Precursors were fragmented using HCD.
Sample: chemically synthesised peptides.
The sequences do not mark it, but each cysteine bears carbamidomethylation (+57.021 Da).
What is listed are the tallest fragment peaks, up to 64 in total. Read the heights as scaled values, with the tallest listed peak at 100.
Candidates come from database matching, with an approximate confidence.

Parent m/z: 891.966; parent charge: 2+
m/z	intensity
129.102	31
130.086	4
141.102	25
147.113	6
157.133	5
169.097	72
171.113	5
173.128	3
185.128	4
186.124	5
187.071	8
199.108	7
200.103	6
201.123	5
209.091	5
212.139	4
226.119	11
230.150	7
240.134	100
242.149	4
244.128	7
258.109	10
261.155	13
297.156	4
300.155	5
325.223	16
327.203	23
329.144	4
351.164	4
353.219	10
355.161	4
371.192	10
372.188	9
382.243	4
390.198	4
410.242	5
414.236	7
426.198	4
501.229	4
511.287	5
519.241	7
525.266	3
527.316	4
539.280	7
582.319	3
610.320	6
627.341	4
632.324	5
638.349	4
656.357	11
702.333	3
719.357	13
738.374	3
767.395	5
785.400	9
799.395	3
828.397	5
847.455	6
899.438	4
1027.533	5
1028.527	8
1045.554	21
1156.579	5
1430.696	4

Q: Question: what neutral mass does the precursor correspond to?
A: That works out to 1781.917 Da: (m/z − 1.00728) × 2.

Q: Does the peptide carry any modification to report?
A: Negative.

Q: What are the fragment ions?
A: y1 = 147.113, y2 = 261.155, y3 = 390.198, y4 = 519.241, y5 = 632.324, y6 = 719.357, y7 = 847.455, y9 = 1045.554, y13 = 1430.696, b2 = 169.097, b3 = 240.134, b4 = 353.219, b5 = 410.242, b6 = 539.280, b7 = 610.320, b8 = 738.374, y1-H2O = 129.102, y1-NH3 = 130.086, y2-NH3 = 244.128, y3-H2O = 372.188, y4-H2O = 501.229, y6-NH3 = 702.333, y9-H2O = 1027.533, y9-NH3 = 1028.527, y10-NH3 = 1156.579, a2 = 141.102, a3 = 212.139, a4 = 325.223, a5 = 382.243, a6 = 511.287, int(AL-CO) = 157.133, int(LG) = 171.113, int(SL-CO) = 173.128, int(AL) = 185.128, int(GE) = 187.071, int(PT) = 199.108, int(AQ) = 200.103, int(SL) = 201.123, int(QP) = 226.119, int(TK) = 230.150, int(ALG) = 242.149, int(GEA) = 258.109, int(AQP) = 297.156, int(LGE) = 300.155, int(PTK) = 327.203, int(EAQ) = 329.144, int(ALGE) = 371.192, int(PTKS) = 414.236, int(EAQP) = 426.198, int(PTKSL) = 527.316, int(PTKSLE) = 656.357

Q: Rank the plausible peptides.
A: PAALGEAQPTKSLEENK
Probability correct: 0.99

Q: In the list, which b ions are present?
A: b2, b3, b4, b5, b6, b7 and b8.

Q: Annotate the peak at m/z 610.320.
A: That's b7 at m/z 610.320, in other words the first 7 residues (PAALGEA), charge 1+.